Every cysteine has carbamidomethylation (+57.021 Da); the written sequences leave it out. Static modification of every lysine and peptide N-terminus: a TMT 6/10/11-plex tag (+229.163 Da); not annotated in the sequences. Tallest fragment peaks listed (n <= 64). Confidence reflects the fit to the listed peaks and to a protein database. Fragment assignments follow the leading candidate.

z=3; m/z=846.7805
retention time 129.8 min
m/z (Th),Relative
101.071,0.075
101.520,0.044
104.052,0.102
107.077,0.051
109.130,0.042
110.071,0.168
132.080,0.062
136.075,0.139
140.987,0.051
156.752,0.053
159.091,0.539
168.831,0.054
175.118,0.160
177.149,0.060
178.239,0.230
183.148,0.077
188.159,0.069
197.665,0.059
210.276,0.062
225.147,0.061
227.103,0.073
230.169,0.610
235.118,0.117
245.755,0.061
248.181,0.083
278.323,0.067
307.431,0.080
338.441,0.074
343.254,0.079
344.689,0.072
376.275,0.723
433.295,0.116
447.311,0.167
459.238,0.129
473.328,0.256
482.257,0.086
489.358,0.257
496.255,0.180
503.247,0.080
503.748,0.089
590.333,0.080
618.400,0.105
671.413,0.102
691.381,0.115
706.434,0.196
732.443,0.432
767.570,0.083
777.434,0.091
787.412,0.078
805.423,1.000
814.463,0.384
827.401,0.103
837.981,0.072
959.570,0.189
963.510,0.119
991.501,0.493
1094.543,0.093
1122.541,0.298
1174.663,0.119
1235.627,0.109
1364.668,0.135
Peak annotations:
imm Q: 101.071
imm M: 104.052
imm W: 159.091
cleaved tag: 230.169
y1: 376.275
y2: 489.358
b4: 590.333
y3: 618.400
b5: 691.381
y4: 732.443
a6: 777.434
b6-H2O: 787.412
b6: 805.423
y6: 959.570
a7: 963.510
b7: 991.501
a8: 1094.543
b8: 1122.541
y8: 1174.663
b9: 1235.627
b10: 1364.668
Call: ATTSTNWMLESQNINELK 99%
Chemical formula: C104[13C]8H182N26[15N]2O36S; Calculated monoisotopic mass: 2537.3201 Da; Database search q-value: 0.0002; From protein: Peroxisomal membrane protein PEX14 (PEX14, A0ABI8A219); Position in protein: 196-213; Organism: Felis catus; Precursor neutral mass: 2537.320 Da

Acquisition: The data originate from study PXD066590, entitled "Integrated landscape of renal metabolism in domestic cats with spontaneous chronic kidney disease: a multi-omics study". Sample organism: Felis catus. Recorded for this sample: material: kidney cortex. The digest was prepared with trypsin. The experiment used Orbitrap Fusion Lumos as its mass spectrometer.